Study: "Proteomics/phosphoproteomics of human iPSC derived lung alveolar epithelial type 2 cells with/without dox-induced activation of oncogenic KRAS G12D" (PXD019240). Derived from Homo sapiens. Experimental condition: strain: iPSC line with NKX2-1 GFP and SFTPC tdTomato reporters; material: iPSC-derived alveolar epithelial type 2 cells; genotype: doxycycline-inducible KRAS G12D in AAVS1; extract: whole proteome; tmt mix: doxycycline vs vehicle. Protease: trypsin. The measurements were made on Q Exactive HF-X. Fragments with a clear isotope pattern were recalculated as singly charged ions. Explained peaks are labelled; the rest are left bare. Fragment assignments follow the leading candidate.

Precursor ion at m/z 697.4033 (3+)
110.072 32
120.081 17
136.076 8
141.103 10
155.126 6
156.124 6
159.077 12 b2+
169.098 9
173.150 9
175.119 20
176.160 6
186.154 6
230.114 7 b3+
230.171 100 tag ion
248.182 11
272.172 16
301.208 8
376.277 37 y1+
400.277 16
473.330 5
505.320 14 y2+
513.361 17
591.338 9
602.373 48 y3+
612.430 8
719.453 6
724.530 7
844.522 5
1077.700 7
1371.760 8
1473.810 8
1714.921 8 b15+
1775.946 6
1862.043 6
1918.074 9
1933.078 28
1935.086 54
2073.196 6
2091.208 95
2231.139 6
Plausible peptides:
#1 SAAETVTK[TMT6plex]GGIMLPEK[TMT6plex] (70%)
#2 other (30%)
Observed mass: 2089.188 Da